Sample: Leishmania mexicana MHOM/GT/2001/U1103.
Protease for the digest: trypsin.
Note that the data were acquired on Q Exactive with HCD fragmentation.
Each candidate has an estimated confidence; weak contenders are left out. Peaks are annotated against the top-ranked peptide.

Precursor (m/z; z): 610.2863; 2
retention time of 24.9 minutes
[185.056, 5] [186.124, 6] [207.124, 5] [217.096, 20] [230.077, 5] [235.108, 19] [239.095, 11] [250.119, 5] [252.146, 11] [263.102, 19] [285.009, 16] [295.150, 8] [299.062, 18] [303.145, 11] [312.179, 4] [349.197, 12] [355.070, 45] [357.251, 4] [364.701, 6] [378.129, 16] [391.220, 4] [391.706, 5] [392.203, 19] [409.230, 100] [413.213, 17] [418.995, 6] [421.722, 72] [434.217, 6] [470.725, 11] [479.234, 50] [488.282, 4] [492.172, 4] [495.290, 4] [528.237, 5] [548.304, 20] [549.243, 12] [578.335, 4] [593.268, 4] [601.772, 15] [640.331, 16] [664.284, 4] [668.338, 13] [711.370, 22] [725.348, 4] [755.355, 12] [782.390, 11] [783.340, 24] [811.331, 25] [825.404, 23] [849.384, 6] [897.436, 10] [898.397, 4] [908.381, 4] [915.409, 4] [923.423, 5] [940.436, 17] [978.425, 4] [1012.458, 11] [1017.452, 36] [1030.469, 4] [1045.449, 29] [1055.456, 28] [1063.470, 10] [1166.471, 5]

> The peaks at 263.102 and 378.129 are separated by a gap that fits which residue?
The two peaks differ by 115.027; this matches aspartate (D), residue mass 115.027.

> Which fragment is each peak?
y3 = 409.230; y6++ = 421.722; y7++ = 479.234; a8 = 1017.452; b8 = 1045.449; y8-NH3 = 1055.456; b6 = 811.331; a6 = 783.340; y6-NH3 = 825.404; y5-NH3 = 711.370; y4-NH3 = 548.304; b2 = 263.102; y3-NH3 = 392.203; a2 = 235.108; y6-NH3++ = 413.213; y7-NH3 = 940.436; b3 = 378.129; precursor-NH3++ = 601.772; int DNYR = 549.243; y7-NH3++ = 470.725; y2-NH3 = 295.150; int NYR = 434.217; y5++ = 364.701; y8-NH3++ = 528.237; int DN = 230.077; y3-H2O = 391.220; y2 = 312.179; b4 = 492.172; b7 = 908.381

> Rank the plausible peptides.
FDDNYRPHR
Reliability: 99%

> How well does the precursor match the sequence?
The error is +4.1 ppm relative to the theoretical m/z of 610.2838.

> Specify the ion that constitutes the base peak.
The ion y3 accounts for m/z 409.230: the last 3 residues (PHR), charge 1+.